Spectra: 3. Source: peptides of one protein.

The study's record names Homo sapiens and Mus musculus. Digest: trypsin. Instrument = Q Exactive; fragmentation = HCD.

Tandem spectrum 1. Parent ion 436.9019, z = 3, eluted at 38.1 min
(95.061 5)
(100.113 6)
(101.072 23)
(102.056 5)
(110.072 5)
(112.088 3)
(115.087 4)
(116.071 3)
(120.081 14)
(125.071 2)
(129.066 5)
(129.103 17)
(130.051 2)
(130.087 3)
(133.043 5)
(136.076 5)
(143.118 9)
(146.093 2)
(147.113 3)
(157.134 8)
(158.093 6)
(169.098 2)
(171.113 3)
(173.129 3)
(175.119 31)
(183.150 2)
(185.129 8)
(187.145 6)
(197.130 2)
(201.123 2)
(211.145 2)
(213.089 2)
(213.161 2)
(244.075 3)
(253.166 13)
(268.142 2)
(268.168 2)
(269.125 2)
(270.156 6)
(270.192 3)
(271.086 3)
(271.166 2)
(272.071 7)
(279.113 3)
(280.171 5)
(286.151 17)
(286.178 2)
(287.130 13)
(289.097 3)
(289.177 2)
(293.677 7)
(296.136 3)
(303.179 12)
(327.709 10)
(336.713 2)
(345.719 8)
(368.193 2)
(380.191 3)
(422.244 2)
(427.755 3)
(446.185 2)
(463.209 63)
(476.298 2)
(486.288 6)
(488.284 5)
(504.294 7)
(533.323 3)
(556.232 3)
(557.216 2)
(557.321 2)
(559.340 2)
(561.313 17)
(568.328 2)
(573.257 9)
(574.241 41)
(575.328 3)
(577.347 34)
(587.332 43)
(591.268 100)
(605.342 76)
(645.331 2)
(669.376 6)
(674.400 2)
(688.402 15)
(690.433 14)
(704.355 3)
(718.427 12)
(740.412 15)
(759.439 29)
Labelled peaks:
175.119	y1+ +R
303.179	y2+ +Q
463.209	y3+ +C[+57.0215]
591.268	y4+ +Q
296.136	y4++
704.355	y5+ +I
270.192	b2+ +IR
504.294	b4+ +FS
605.342	b5+ +T
718.427	b6+ +I
158.093	y1-NH3+
286.151	y2-NH3+
446.185	y3-NH3+
573.257	y4-H2O+
574.241	y4-NH3+
253.166	b2-NH3+
486.288	b4-H2O+
587.332	b5-H2O+
476.298	a4+
577.347	a5+
690.433	a6+
289.097	int QC[+57.0215]
101.072	Q immonium
112.088	R-NH3 immonium
120.081	F immonium
133.043	C(cam) immonium
Top candidate: IRFSTIQC[+57.0215]QR - 0.99

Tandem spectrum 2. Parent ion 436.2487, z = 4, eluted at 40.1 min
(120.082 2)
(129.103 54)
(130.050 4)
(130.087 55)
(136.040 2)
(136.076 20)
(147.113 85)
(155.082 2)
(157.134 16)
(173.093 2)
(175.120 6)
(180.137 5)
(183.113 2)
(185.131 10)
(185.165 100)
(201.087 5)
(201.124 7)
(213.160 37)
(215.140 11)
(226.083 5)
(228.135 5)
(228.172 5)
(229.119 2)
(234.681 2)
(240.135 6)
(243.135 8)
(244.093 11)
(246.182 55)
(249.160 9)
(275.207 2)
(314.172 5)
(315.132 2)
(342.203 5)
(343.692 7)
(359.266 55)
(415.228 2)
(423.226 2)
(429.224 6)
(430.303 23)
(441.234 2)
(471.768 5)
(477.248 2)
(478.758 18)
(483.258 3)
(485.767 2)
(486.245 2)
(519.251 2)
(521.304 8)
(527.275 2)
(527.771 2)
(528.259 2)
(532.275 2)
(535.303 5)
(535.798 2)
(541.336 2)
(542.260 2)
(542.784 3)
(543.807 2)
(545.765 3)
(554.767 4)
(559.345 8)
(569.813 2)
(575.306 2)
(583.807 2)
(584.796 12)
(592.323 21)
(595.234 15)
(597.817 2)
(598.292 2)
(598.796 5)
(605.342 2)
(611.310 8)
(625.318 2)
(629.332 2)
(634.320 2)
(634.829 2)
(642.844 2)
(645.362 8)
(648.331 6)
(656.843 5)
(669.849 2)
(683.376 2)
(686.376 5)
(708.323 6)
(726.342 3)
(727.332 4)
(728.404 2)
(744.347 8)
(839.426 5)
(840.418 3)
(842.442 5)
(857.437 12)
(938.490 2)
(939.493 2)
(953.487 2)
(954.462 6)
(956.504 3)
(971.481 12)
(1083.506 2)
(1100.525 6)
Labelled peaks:
147.113	y1+ +K
246.182	y2+ +V
359.266	y3+ +L
180.137	y3++
430.303	y4+ +A
559.345	y5+ +E
213.160	b2+ +VL
342.203	b3+ +E
956.504	b8+
478.758	b8++
535.303	b9++ +L
592.323	b10++ +N
656.843	b11++ +E
129.103	y1-H2O+
130.087	y1-NH3+
228.172	y2-H2O+
541.336	y5-H2O+
938.490	b8-H2O+
583.807	b10-NH3++
648.331	b11-NH3++
185.165	a2+
157.134	int AL-CO
173.093	int EA-CO
185.131	int AL
201.087	int EA
201.124	int DL-CO
215.140	int LE-CO
228.135	int LN
229.119	int DL
243.135	int LE
244.093	int DQ
314.172	int EAL
315.132	int NEA
939.493	b8-H2O+ isotope
Top candidate: VLEKKDQDLNEALVK - 0.99

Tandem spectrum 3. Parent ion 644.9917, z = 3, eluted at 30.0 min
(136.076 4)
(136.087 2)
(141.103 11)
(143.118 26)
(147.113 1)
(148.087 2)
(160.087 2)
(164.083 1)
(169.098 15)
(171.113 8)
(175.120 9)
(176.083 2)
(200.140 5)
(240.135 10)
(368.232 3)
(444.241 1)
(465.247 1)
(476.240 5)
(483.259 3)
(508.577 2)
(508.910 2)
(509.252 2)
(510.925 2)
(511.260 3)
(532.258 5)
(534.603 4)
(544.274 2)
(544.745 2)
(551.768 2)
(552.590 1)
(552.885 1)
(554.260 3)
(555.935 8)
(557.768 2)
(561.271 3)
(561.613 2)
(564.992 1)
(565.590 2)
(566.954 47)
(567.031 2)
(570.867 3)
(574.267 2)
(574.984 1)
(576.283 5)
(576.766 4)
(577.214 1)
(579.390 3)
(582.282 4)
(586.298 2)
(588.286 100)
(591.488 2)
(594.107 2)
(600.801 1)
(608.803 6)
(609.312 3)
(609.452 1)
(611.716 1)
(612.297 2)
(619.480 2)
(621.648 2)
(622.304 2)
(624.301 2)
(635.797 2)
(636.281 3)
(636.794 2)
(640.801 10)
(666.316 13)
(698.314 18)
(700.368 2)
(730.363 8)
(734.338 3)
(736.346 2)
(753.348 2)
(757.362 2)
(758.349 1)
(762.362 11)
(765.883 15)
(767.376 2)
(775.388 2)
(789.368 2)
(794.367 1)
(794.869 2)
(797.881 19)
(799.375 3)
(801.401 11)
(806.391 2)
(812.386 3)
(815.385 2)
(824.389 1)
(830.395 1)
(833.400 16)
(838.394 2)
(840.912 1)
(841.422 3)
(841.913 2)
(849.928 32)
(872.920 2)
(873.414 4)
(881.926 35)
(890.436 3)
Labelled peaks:
175.120	y1+ +R
476.240	y8++
576.283	y10++ +AE
640.801	y11++ +E
698.314	y12++ +D
762.362	y13++ +K
797.881	y14++ +A
833.400	y15++ +A
555.935	y15+++
881.926	y16++ +P
588.286	y16+++
171.113	b2+ +AV
444.241	y8-CH4SO++
608.803	y11-CH4SO++
666.316	y12-CH4SO++
730.363	y13-CH4SO++
765.883	y14-CH4SO++
789.368	y14-NH3++
801.401	y15-CH4SO++
824.389	y15-H2O++
849.928	y16-CH4SO++
872.920	y16-H2O++
873.414	y16-NH3++
806.391	b16-H2O++
143.118	a2+
240.135	int PAA
368.232	int PAAK
483.259	int PAAKD
612.297	int PAAKDE
Top candidate: AVPAAKDEAESM[+15.9949]SGLRER - 0.99

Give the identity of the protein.
Myosin phosphatase Rho-interacting protein (Mprip, Q5SWZ5, Mus musculus).